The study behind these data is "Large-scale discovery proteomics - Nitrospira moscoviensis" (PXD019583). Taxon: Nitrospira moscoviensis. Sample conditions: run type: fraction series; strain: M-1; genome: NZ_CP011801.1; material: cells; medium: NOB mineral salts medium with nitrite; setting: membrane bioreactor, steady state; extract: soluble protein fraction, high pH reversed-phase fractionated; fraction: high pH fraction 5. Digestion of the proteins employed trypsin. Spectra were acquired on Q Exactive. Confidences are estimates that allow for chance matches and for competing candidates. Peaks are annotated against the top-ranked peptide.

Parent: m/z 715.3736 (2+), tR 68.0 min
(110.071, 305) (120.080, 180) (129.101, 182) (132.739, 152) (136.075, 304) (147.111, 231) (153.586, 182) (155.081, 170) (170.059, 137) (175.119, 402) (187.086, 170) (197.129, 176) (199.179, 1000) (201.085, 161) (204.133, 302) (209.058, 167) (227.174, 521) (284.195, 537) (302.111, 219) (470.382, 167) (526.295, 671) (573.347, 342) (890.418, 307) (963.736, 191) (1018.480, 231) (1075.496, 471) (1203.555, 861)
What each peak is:
175.12 y1+
573.35 y4+
890.42 y7+
1018.48 y9+
1075.50 y10+
1203.56 y12+
227.17 b2+
284.20 b3+
199.18 a2+
Proposed sequence: LLGAGGASDDIVWR 0.90
Modified residues: none; Calculated mass: 1428.7361 Da; Backbone bonds with an ion: 7 of 13; Source protein: DUF5615 domain-containing protein (NITMOv2_3591, A0A0K2GGA5); Protein positions: 30-43; Residues the ladder does not order: G6-A7, S8-D10, I11-W13